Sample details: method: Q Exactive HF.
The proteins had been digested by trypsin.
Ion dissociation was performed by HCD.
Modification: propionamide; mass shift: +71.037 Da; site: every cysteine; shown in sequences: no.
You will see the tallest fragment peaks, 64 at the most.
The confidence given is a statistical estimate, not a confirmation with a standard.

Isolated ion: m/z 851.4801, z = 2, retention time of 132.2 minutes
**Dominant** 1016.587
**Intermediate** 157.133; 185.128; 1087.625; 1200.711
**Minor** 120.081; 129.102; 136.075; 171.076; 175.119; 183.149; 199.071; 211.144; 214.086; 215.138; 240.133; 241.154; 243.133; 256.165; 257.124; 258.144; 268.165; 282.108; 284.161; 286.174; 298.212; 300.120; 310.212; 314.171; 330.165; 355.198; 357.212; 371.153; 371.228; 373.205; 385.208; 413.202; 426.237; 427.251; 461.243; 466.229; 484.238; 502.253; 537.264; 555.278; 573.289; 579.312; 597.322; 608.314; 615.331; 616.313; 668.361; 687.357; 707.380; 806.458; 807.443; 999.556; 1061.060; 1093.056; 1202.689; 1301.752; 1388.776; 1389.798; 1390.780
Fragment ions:
- y9, 1016.587
- y10, 1087.625
- b2, 185.128
- a2, 157.133
- y11, 1200.711
- b5-H2O, 484.238
- immonium F, 120.081
- b3, 314.171
- y6, 707.380
- y5, 608.314
- y13, 1388.776
- y7, 806.458
- y1, 175.119
- internal PI, 211.144
- b5, 502.253
- internal LE, 243.133
- y12, 1301.752
- b6-H2O, 597.322
- internal PI-CO, 183.149
- y9-NH3, 999.556
- internal TL, 215.138
- y4, 461.243
- a3, 286.174
- y15-NH3²⁺, 807.443
- internal PIV, 310.212
- b7-H2O, 668.361
- internal STLA, 373.205
- b6, 615.331
- internal LES, 330.165
Leading candidate: ALESTLAPIVVFATNR
Certainty: almost certain, 99%
Runners-up: none found
PTMs: none | Order not fixed by the main ion series: A1-L2, P8-I9, A13-N15